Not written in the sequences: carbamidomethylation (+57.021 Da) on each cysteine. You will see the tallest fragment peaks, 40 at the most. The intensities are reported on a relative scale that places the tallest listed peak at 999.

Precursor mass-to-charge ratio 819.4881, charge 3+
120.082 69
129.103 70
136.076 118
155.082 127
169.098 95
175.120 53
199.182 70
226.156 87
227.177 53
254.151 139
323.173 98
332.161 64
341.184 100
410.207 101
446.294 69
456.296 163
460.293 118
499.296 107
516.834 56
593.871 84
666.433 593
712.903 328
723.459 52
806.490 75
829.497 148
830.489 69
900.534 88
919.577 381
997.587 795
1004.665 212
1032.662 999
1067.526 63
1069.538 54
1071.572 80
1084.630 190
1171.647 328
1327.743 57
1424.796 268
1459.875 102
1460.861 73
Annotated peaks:
175.120 y(1) +R
456.296 y(4) +PAL
666.433 y(6) +PI
829.497 y(7) +Y
900.534 y(8) +A
997.587 y(9) +P
499.296 y(9)^2+
1084.630 y(10) +S
1171.647 y(11) +S
1327.743 y(13) +GV
1424.796 y(14) +P
712.903 y(14)^2+
227.177 b(2) +IL
723.459 b(7)
919.577 b(9) +PV
460.293 b(9)^2+
1032.662 b(10) +L
516.834 b(10)^2+
593.871 b(12)^2+ +PG
1459.875 b(15) +VSS
199.182 a(2)
1004.665 a(10)
155.082 int(PG)
169.098 int(PA)
254.151 int(PGV)
332.161 int(PAY)
341.184 int(PGVS)
136.076 immonium Y
Best candidate: ILGRVPSPVLPGVSSPAYPIPALR [high, 99%]
Modifications: none | Calculated monoisotopic mass: 2455.4315 Da | Mass error: +4.5 ppm | Share of listed intensity explained: 87% | Observed mass: 2455.442 Da | Order not shown by the fragments: G3-S7, P8-V9, P19-I20, P21-L23

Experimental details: The biological source of the sample is Homo sapiens. Peptides were fragmented with HCD.